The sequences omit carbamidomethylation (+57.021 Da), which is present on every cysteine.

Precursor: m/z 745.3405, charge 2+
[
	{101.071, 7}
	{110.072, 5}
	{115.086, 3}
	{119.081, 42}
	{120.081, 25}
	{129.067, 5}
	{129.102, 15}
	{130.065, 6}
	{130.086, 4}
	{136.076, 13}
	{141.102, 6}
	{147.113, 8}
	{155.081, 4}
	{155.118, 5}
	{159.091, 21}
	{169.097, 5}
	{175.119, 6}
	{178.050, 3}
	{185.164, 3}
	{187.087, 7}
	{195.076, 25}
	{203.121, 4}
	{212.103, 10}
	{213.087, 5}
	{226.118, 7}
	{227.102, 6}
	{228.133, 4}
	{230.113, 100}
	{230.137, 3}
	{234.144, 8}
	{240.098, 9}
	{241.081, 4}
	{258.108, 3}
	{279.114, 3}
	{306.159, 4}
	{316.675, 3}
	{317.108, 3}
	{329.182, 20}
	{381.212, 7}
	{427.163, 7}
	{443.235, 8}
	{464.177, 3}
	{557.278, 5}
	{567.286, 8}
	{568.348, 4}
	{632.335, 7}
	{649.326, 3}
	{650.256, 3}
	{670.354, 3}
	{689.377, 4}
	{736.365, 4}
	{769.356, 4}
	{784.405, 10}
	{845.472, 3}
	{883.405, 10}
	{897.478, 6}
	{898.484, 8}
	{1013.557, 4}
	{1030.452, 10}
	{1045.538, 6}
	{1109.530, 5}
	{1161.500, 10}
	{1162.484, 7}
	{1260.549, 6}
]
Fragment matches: 147.113 y1, 234.144 y2, 381.212 y3, 567.286 y4, 769.356 y6, 1030.452 y8, 1161.500 y9, 230.113 b2, 329.182 b3, 129.102 y1-H2O, 130.086 y1-NH3, 212.103 b2-H2O, 213.087 b2-NH3, 228.133 int. QV, 279.114 int. MF, 317.108 int. NSD, 464.177 int. FNSD, 101.071 immonium Q, 120.081 immonium F, 159.091 immonium W
Peptide: TQVMFNSDWFSK
How sure: very strong, 99%
Other possibilities: none
Modified residues: none; Chemical formula: C68H96N16O20S; Precursor error: -2.9 ppm; Bond coverage: 8 of 11; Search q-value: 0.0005

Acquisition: The digesting enzyme was trypsin. Spectra from Q Exactive, fragmentation method HCD.